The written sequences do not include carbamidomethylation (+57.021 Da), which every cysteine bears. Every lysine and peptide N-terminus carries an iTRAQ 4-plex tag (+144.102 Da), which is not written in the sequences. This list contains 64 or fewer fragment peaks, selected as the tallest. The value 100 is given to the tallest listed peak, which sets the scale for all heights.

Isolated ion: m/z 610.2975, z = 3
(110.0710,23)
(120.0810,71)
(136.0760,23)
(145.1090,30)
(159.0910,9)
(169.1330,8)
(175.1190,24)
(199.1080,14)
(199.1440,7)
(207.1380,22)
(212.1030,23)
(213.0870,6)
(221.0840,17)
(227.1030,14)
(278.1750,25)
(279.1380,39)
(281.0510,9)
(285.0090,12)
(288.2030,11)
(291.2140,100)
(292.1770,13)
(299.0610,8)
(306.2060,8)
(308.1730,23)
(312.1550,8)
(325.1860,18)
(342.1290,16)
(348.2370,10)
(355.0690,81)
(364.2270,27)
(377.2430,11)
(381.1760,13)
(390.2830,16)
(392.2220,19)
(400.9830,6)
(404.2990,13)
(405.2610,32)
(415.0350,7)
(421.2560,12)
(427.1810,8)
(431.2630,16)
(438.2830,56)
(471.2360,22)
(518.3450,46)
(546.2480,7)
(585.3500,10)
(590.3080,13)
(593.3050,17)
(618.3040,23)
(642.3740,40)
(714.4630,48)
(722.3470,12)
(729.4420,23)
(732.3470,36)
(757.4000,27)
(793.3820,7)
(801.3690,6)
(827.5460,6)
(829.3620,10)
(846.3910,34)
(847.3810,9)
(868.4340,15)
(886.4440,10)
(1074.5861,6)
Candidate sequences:
1. YYFNNPEDGFFK (very strong, 99%)
Modifications: only the fixed ones | Bond coverage: 11 of 11 | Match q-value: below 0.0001 | Protein: ER membrane protein complex subunit 3 (Emc3, Q99KI3) | Location: 78-89 | Observed mass: 1827.871 Da | Stretches of unproven order: none
Explained peaks:
- 291.2140: y1
- 438.2830: y2
- 585.3500: y3
- 642.3740: y4
- 757.4000: y5
- 886.4440: y6
- 308.1730: b1
- 471.2360: b2
- 618.3040: b3
- 732.3470: b4
- 846.3910: b5
- 421.2560: y2-NH3
- 868.4340: y6-H2O
- 829.3620: b5-NH3
- 590.3080: a3
- 342.1290: int PED
- 120.0810: imm F
- 136.0760: imm Y
- 145.1090: tag ion

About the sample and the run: In terms of species, the sample is from Mus musculus. The peptides come from proteins digested with trypsin. Instrument = Q Exactive.